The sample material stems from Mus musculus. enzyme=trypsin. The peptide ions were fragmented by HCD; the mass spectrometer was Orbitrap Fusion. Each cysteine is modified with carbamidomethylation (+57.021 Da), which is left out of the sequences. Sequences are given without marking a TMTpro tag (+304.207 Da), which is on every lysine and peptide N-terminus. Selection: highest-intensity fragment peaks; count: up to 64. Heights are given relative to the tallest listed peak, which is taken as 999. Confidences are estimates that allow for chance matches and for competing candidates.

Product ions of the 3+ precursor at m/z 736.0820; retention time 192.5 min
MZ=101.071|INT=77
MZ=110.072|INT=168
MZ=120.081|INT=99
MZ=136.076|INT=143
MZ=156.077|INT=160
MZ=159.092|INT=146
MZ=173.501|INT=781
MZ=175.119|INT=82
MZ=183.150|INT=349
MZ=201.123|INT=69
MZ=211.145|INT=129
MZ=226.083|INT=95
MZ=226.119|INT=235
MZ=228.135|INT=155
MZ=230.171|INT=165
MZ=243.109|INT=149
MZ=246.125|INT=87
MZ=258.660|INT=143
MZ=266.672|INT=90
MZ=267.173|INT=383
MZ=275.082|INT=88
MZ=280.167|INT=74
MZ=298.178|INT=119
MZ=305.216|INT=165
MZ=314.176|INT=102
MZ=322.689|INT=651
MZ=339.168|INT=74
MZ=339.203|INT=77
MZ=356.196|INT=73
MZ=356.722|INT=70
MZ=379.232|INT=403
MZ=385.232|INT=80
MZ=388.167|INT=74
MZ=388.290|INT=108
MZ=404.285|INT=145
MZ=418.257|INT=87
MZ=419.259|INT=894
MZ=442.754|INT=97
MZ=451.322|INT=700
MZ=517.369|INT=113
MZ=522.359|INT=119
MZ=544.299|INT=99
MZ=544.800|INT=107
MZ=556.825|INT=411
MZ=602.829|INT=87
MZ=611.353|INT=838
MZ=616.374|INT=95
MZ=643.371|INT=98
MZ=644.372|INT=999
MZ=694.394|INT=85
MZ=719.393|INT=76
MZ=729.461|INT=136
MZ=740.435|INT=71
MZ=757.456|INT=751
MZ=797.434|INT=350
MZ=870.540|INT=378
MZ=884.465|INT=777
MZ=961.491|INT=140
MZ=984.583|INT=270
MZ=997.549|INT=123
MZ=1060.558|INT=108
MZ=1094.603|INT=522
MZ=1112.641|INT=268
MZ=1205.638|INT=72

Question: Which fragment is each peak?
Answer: y1 +K at 451.322; y2 +C at 611.353; y3 +W at 797.434; y4 +S at 884.465; y5 +I at 997.549; y6 +P at 1094.603; b1 +N at 419.259; b3 +PQ at 644.372; b4 +L at 757.456; b5 +L at 870.540; b6 +N at 984.583; b7 +Q at 1112.641; y7-NH3 at 1205.638; y7-H2O 2+ at 602.829; b4-NH3 at 740.435; a3 at 616.374; a4 at 729.461; internal PI-CO at 183.150; internal IS at 201.123; internal PI at 211.145; internal PQ at 226.119; internal LN at 228.135; internal NQ at 243.109; internal PIS-H2O at 280.167; internal PIS at 298.178; internal PQL at 339.203; internal LNQ at 356.196; internal PQLLNQ at 694.394; immonium Q at 101.071; immonium W at 159.092; tag ion at 305.216

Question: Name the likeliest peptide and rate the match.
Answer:
#1 NPQLLNQPISWCK | 0.99

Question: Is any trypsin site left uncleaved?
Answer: Missed cleavages: none.